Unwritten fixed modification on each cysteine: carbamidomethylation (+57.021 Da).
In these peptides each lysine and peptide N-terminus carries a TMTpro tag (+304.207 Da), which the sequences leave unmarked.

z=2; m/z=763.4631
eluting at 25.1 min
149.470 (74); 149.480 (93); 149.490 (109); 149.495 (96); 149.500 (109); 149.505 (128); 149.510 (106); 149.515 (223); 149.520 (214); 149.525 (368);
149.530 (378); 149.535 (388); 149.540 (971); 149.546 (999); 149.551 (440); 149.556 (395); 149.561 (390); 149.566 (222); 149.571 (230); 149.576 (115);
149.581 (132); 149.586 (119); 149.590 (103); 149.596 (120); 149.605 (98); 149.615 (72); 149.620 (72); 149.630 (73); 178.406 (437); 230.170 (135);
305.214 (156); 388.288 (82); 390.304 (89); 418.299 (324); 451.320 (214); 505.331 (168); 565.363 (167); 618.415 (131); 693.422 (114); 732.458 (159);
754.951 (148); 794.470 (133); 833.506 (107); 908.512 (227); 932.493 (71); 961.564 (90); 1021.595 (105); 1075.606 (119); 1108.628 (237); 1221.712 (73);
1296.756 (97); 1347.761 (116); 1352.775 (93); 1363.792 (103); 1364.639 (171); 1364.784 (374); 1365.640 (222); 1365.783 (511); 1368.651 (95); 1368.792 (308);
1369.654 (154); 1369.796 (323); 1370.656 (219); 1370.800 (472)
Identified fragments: 451.320 -> y1, 565.363 -> y2, 693.422 -> y3, 794.470 -> y4, 908.512 -> y5, 1021.595 -> y6, 1108.628 -> y7, 418.299 -> b1, 505.331 -> b2, 618.415 -> b3, 732.458 -> b4, 833.506 -> b5, 961.564 -> b6, 1075.606 -> b7, 390.304 -> a1, 754.951 -> parent-NH3²⁺, 305.214 -> cleaved tag
Putative peptide: LSINTQNK 99%
PTMs: only the fixed ones | Formula: C54[13C]14H118N14[15N]4O20 | Monoisotopic mass: 1524.9121 Da | Precursor mass error: -0.3 ppm | Intensity explained: 20% | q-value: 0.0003 | Source protein: Complement C3 (C3, Q2UVX4) | Protein positions: 407-414 | Organism: Bos taurus | Precursor neutral mass: 1524.912 Da

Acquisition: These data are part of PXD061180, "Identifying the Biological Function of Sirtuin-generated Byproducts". The sample was obtained from Homo sapiens. Recorded for this sample: strain: HCT116; material: cell lysate; extract: soluble fraction after 48-58 °C heat gradient; multiplexed treatments: water control, O-acetyl-ADP-ribose, ADP-ribose, nicotinamide, NAD, AMP (1 mM each). Digestion enzyme: trypsin. MS2 spectra: HCD, acquired on Orbitrap Fusion Lumos.